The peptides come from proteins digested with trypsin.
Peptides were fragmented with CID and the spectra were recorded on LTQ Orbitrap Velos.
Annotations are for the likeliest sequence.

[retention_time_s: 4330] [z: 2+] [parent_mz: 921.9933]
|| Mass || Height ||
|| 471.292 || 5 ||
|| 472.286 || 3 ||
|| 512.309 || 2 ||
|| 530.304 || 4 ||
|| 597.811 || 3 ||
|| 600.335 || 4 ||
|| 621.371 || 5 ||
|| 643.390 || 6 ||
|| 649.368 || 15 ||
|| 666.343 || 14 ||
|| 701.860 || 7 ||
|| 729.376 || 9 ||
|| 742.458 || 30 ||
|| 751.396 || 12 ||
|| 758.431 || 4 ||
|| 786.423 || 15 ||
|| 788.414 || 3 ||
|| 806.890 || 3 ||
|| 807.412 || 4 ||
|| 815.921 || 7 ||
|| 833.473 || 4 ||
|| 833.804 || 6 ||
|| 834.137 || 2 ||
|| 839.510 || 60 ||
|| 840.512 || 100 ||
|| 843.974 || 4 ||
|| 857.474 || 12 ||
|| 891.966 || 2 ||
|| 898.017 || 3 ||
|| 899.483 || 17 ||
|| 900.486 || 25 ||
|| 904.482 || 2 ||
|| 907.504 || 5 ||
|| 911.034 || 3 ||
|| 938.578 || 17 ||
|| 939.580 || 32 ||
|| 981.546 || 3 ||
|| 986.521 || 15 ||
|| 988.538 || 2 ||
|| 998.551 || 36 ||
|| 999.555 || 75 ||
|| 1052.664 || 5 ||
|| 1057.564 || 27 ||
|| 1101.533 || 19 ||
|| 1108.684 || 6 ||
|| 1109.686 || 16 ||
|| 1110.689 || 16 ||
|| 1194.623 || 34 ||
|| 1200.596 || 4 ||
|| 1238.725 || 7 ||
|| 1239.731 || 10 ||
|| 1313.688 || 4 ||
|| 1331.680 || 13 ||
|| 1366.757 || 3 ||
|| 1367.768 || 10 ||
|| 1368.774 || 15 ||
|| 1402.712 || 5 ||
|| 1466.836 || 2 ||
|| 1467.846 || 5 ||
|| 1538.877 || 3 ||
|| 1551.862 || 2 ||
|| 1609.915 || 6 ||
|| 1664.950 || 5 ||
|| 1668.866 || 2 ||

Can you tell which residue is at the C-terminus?
R = arginine.

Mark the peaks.
530.304 (y4); 643.390 (y5 +L); 742.458 (y6 +V); 1057.564 (y9 +AEN(deam)); 1194.623 (y10 +H); 597.811 (y10(2+)); 1331.680 (y11 +H); 666.343 (y11(2+)); 1402.712 (y12 +A); 701.860 (y12(2+)); 751.396 (y13(2+) +V); 815.921 (y14(2+) +E); 512.309 (b5); 649.368 (b6 +H); 786.423 (b7 +H); 857.474 (b8 +A); 986.521 (b9 +E); 1101.533 (b10 +N(deam)); 1200.596 (b11 +V); 1313.688 (b12 +L); 1668.866 (b15 +NQL); 807.412 (y14-NH3(2+)); 621.371 (a6); 758.431 (a7)

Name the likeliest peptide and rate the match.
IVEVAHHAEN(deam)VLNQLR (prob. 99%)